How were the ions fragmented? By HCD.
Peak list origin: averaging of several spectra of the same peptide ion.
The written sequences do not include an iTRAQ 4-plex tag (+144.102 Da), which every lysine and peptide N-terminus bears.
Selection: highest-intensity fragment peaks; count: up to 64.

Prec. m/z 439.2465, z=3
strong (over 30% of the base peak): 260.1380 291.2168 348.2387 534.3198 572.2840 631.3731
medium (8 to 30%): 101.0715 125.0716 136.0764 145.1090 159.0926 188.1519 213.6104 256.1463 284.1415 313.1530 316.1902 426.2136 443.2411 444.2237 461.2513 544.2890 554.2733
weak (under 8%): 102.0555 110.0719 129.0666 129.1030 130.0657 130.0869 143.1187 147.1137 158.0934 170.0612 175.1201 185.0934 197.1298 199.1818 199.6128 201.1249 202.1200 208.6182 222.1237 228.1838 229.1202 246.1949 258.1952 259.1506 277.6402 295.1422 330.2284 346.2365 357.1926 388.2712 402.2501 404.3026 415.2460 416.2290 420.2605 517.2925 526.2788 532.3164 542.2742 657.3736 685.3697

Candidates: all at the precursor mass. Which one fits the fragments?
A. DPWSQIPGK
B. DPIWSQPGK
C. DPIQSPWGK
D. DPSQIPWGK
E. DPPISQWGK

Option D. Ion types: b and y; matched: 4 for A, 4 for B, 8 for C, 10 for D and 5 for E.

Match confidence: firm, 99%
Fragment annotation:
291.2168	y1 +K
348.2387	y2 +G
534.3198	y3 +W
631.3731	y4 +P
316.1902	y4(2+)
260.1380	b1 +D
357.1926	b2 +P
444.2237	b3 +S
572.2840	b4 +Q
685.3697	b5 +I
330.2284	y2-18
517.2925	y3-17
259.1506	y3-17(2+)
426.2136	b3-18
554.2733	b4-18
416.2290	a3
544.2890	a4
657.3736	a5
185.0934	PS internal
256.1463	PW-28 internal
284.1415	PW internal
295.1422	PSQ-18 internal
313.1530	PSQ internal
101.0715	immonium Q
159.0926	immonium W
145.1090	tag ion